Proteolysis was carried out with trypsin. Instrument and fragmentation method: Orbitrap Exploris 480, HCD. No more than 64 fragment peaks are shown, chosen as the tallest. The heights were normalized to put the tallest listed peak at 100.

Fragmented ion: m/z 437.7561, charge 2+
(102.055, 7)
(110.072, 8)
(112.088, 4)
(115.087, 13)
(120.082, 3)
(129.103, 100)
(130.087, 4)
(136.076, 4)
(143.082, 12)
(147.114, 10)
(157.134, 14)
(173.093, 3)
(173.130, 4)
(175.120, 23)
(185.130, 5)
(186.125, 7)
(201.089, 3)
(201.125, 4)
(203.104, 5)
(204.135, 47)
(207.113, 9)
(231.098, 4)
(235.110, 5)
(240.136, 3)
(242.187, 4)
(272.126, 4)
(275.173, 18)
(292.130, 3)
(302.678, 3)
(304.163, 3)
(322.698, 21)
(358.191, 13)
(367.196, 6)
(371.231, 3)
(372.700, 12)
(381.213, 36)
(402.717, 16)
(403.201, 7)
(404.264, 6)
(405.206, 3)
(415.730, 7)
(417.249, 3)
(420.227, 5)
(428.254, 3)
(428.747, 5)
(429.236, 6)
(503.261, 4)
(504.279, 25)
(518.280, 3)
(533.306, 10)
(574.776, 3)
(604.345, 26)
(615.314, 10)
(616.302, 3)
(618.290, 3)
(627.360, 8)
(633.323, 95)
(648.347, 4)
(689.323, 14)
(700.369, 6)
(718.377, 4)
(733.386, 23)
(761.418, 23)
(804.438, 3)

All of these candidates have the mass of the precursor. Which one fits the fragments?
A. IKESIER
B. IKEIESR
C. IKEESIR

A fits best. Ion matches (b and y): 9 for A, 7 for B and 7 for C.

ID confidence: 99%
Fragment assignments:
102.055: imm E
112.088: imm R-NH3
175.120: y1
242.187: b2
304.163: y2
371.231: b3
372.700: y6-NH3²⁺
381.213: y6²⁺
417.249: y3
428.747: p-H2O²⁺
504.279: y4
615.314: y5-H2O
616.302: y5-NH3
633.323: y5
761.418: y6